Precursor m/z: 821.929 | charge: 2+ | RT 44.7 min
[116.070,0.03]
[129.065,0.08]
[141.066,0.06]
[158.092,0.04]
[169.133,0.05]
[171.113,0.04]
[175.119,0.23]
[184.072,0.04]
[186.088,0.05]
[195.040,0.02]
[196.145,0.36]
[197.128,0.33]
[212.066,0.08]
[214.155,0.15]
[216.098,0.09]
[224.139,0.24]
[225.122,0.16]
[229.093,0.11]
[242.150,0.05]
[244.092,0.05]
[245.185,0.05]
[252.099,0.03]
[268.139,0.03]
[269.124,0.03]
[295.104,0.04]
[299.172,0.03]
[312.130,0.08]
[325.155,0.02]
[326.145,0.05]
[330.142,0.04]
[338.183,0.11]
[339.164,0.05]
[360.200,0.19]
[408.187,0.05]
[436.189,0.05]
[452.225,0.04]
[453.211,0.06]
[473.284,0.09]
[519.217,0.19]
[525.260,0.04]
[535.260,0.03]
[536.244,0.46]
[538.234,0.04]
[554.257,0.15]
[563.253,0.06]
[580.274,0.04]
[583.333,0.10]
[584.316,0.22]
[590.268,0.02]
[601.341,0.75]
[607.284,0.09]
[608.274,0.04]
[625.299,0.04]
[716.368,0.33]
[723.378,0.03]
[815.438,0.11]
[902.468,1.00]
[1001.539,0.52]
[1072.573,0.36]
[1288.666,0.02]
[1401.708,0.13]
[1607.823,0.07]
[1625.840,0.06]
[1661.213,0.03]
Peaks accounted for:
  175.119 y1 +R
  360.200 y3 +GQ
  473.284 y4 +L
  601.341 y5 +Q
  716.368 y6 +D
  815.438 y7 +V
  902.468 y8 +S
  1001.539 y9 +V
  1072.573 y10 +A
  1401.708 y13 +NNT
  242.150 b2 +QL
  158.092 y1-NH3
  584.316 y5-NH3
  224.139 b2-H2O
  225.122 b2-NH3
  338.183 b3-H2O
  339.164 b3-NH3
  452.225 b4-H2O
  453.211 b4-NH3
  554.257 b5-NH3
  625.299 b6-NH3
  723.378 b7-H2O
  214.155 a2
  171.113 int. AV
  186.088 int. GQ
  216.098 int. NT
  229.093 int. NN
  244.092 int. DQ
  299.172 int. QLG
  312.130 int. NNT-H2O
  330.142 int. NNT
Top hit: QLNNTAVSVDQLGQR [almost certain, 99%]
Modifications: none; Chemical formula: C67H115N23O25; Monoisotopic mass: 1641.8434 Da; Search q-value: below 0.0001; Protein: Ribonucleoside-diphosphate reductase (BG04_1875, A0A0B6AI11); Location: 282-296; Taxon: Priestia megaterium; Residues the ladder does not order: Q1-L2, N3-T5, G13-Q14

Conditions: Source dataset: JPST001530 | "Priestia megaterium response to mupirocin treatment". Taxonomy: Priestia megaterium NBRC 15308 = ATCC 14581. Recorded for this sample: strain: NBRC 15308 (ATCC 14581). Cleavage enzyme: trypsin. The peptides were measured on Q Exactive.